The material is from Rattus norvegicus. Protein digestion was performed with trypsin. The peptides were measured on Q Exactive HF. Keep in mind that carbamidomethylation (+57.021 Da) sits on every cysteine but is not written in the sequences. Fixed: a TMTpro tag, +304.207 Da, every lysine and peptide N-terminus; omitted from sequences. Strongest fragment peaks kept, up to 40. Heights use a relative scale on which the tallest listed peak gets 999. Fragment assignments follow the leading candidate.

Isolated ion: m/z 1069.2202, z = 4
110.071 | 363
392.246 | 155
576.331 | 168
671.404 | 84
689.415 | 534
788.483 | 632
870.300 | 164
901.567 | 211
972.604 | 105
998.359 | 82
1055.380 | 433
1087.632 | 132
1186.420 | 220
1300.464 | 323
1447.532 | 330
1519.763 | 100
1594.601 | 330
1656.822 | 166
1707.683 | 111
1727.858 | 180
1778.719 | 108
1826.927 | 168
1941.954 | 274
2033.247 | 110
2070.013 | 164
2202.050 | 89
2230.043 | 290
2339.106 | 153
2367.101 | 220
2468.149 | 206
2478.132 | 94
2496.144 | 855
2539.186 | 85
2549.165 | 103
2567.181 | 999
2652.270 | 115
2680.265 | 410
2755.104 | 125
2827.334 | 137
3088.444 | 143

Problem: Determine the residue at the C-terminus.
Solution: That is arginine (R).

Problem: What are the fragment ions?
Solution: y7+ 870.300, y8+ 998.359, y9+ 1055.380, y10+ 1186.420, y11+ 1300.464, y12+ 1447.532, y13+ 1594.601, y14+ 1707.683, y15+ 1778.719, y23+ 2755.104, b1+ 392.246, b3+ 576.331, b4+ 689.415, b5+ 788.483, b6+ 901.567, b7+ 972.604, b8+ 1087.632, b12+ 1519.763, b13+ 1656.822, b14+ 1727.858, b15+ 1826.927, b16+ 1941.954, b17+ 2070.013, b18+ 2230.043, b19+ 2367.101, b20+ 2496.144, b21+ 2567.181, b22+ 2680.265, b23+ 2827.334, b25+ 3088.444, b4-H2O+ 671.404, b20-H2O+ 2478.132, b21-H2O+ 2549.165, a18+ 2202.050, a19+ 2339.106, a20+ 2468.149, a21+ 2539.186, a22+ 2652.270, Imm-H 110.071

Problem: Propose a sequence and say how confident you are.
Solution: SPSIVLADADMDHAVDQCHEALFFNMGQCCCAGSR - 0.99

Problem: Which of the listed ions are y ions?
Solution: y7, y8, y9, y10, y11, y12, y13, y14, y15 and y23.

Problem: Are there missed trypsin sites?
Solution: Zero missed sites.

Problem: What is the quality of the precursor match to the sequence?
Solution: The calculated m/z equals 1069.2207; accordingly, the error equals -0.5 ppm.

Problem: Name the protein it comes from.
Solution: Aldehyde dehydrogenase X, mitochondrial (Aldh1b1, Q66HF8), residues 292 to 326.